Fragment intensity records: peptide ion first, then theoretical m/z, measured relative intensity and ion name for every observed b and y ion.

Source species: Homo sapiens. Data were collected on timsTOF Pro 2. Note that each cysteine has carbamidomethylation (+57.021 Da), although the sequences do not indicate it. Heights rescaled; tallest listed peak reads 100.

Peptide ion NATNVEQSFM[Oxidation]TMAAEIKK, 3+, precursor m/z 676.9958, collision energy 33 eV
287.135 29 b3
517.334 39 y4
588.372 37 y5
593.304 100 y10^2
659.409 26 y6
757.348 39 b7
765.371 29 y13^2
790.449 37 y7
814.905 34 y14^2
844.380 43 b8
871.926 25 y15^2
891.497 31 y8
922.450 52 y16^2
957.969 40 y17^2
1038.532 33 y9
1185.601 16 y10
1272.633 26 y11
1370.572 33 b12
1529.734 3 y13

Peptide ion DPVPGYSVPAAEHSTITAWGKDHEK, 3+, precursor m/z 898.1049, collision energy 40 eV
312.155 100 b3
629.293 33 b6
713.358 53 y6
897.439 22 b18^2
899.437 67 y7
939.461 13 y17^2
983.483 60 b10
1142.553 43 y21^2
1191.080 42 y22^2
1209.080 49 b23^2
1240.614 91 y23^2
1285.654 5 y11

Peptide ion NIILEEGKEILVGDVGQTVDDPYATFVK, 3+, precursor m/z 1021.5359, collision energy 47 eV
228.134 23 b2
246.181 26 y2
341.218 54 b3
393.250 40 y3
413.229 16 y7^2
454.302 43 b4
494.297 46 y4
513.777 31 b9^2
528.256 7 y9^2
565.334 24 y5
570.319 40 b10^2
577.790 12 y10^2
583.345 28 b5
626.861 29 b11^2
628.314 24 y11^2
676.395 53 b12^2
692.343 18 y12^2
704.906 19 b13^2
712.388 34 b6
720.854 26 y13^2
728.398 13 y6
762.419 27 b14^2
769.409 25 b7
770.388 16 y14^2
811.954 34 b15^2
825.451 100 y7
827.902 6 y15^2
840.464 15 b16^2
856.412 12 y16^2
897.504 13 b8
904.494 15 b17^2
905.947 21 y17^2
940.477 41 y8
955.017 22 b18^2
962.489 2 y18^2
1026.547 41 b9
1055.504 89 y9
1062.065 7 b20^2
1083.552 8 y20^2
1139.631 42 b10
1147.599 8 y21^2
1154.573 55 y10
1168.105 9 b22^2
1176.110 8 y22^2
1240.631 17 y23^2
1249.637 9 b23^2
1252.715 50 b11
1255.620 28 y11
1305.153 10 y24^2
1335.679 9 b25^2
1351.783 33 b12
1361.695 21 y25^2
1383.679 28 y12
1408.805 15 b13
1409.213 10 b26^2
1418.237 10 y26^2
1440.701 41 y13
1458.747 8 b27^2
1523.832 9 b14
1539.769 10 y14
1622.900 8 b15
1654.796 7 y15
1679.921 5 b16

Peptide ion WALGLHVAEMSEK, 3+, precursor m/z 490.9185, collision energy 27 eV
465.721 100 y8^2
607.316 20 y11^2
623.271 57 y5
642.834 74 y12^2
694.308 45 y6
793.376 43 y7
930.435 51 y8

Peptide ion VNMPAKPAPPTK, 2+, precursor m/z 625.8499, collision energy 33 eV
345.159 48 b3
442.266 87 y4
513.303 78 y5
610.356 75 y6
809.488 85 y8
906.541 46 y9
1037.581 100 y10
1104.587 71 b11

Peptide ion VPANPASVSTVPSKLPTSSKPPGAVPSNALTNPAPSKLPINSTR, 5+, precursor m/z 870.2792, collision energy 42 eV
556.825 68 y10^2
637.330 78 b7
736.399 53 b8
800.462 73 y7
924.479 65 b10
989.539 82 y19^2
1112.642 16 y10
1136.121 77 b24^2
1151.629 22 y23^2
1200.156 63 y24^2
1351.235 100 y27^2

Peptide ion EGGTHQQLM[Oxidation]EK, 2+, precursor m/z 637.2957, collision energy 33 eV
423.191 49 y3
482.199 58 b5
610.258 66 b6
664.333 94 y5
851.401 100 b8
998.436 44 b9

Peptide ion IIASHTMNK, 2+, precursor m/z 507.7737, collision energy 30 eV
227.175 20 b2
298.213 36 b3
717.335 23 y6
788.372 100 y7
901.456 27 y8

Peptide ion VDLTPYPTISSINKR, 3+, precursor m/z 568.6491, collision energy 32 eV
215.103 31 b2
508.298 65 y9^2
589.830 55 y10^2
617.373 61 y5
638.356 100 y11^2
688.880 68 y12^2
704.405 34 y6
745.422 44 y13^2
802.936 74 y14^2
817.489 40 y7
918.537 59 y8
1015.589 37 y9
1178.653 64 y10
1275.706 28 y11

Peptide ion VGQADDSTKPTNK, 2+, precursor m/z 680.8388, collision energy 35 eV
459.256 98 y4
587.351 100 y5
774.326 54 b8
902.421 63 b9
1005.485 78 y9

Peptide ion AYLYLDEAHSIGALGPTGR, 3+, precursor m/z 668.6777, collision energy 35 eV
235.108 86 b2
348.192 45 b3
430.241 16 y4
487.262 56 y5
533.294 91 y11^2
671.383 59 y7
728.405 51 y8
747.389 40 y15^2
759.385 80 b14^2
828.921 89 y16^2
841.489 100 y9
885.463 50 y17^2
886.946 80 b17^2
928.521 56 y10
1065.580 95 y11
1136.617 27 y12
1380.687 50 y14
1404.679 31 b13
1493.771 41 y15

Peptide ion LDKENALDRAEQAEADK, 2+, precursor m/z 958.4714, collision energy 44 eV
486.256 100 b4
661.315 92 y6
861.395 55 y8
899.447 92 b8
1383.686 44 b12
1430.687 45 y13

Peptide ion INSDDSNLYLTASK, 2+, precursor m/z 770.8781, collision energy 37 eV
234.145 49 y2
305.182 49 y3
315.166 34 b3
406.230 100 y4
519.314 68 y5
545.220 73 b5
682.377 30 y6
746.295 26 b7
795.461 62 y7
859.379 45 b8
909.504 25 y8
996.536 52 y9
1022.443 25 b9
1111.563 72 y10
1135.527 26 b10
1226.590 26 y11
1236.574 32 b11
1307.611 30 b12
1313.622 68 y12
1427.665 64 y13

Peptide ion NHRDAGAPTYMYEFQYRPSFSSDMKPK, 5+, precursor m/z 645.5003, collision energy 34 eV
353.184 49 y6^2
410.196 88 b8^2
460.720 83 b9^2
503.301 55 y4
542.252 100 b10^2
607.772 76 b11^2
618.328 48 y5
705.360 84 y6
721.858 96 y12^2
722.333 80 b7
753.825 94 b13^2
785.888 82 y13^2
792.392 8 y7
859.422 81 y14^2
920.433 54 b9
923.943 64 y15^2
1005.475 68 y16^2
1083.497 58 b10
1123.545 55 y10
1214.537 36 b11
1216.547 48 b20^2
1251.577 26 y20^2
1442.710 30 y12